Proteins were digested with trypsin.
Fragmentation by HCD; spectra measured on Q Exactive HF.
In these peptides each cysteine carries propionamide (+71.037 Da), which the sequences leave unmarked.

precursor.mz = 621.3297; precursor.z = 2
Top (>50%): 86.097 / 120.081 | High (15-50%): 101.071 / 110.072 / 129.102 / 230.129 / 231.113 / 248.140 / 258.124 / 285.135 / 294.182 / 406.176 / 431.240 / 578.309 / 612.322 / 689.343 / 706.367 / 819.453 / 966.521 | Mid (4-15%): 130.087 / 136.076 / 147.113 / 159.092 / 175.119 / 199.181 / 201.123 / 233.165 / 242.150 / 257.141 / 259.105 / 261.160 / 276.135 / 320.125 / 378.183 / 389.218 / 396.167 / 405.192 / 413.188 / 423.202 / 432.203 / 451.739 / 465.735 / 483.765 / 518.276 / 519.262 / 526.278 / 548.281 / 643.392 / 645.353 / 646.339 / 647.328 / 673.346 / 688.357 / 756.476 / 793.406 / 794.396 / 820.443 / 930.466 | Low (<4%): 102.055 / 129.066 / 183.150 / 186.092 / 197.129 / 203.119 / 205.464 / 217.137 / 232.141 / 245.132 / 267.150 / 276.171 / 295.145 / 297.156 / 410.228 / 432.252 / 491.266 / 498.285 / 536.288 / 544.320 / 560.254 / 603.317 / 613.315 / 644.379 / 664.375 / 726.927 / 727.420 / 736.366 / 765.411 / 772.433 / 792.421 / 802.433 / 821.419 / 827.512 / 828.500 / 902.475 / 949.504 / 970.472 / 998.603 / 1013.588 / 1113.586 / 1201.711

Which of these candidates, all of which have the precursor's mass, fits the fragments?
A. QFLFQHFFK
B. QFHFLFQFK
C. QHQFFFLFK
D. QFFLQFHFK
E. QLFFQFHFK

It's D: QFFLQFHFK.

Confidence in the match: 99%
Peak labels:
imm L/I	86.10
a1	101.07
imm H	110.07
imm F	120.08
y1-H2O	129.10
y1-NH3	130.09
y1	147.11
int(FL-CO)	233.17
int(LQ)	242.15
a2	248.14
int(FH-CO)	257.14
b2-H2O	258.12
b2-NH3	259.11
int(FL)	261.16
int(FF-CO)	267.15
b2	276.14
y2-H2O	276.17
int(FH)	285.14
y2	294.18
int(FF)	295.15
int(FLQ)	389.22
b3-H2O	405.19
b3-NH3	406.18
y6 2+	410.23
b3	423.20
y3	431.24
int(FHF)	432.20
b7-H2O 2+	465.74
y7 2+	483.77
b4-H2O	518.28
b4-NH3	519.26
int(LQFH)	526.28
b4	536.29
y4	578.31
precursor-H2O 2+	612.32
b5-H2O	646.34
y5-NH3	689.34
y5	706.37
b6-H2O	793.41
y6-NH3	802.43
y6	819.45
b7-H2O	930.47
y7	966.52
y8	1113.59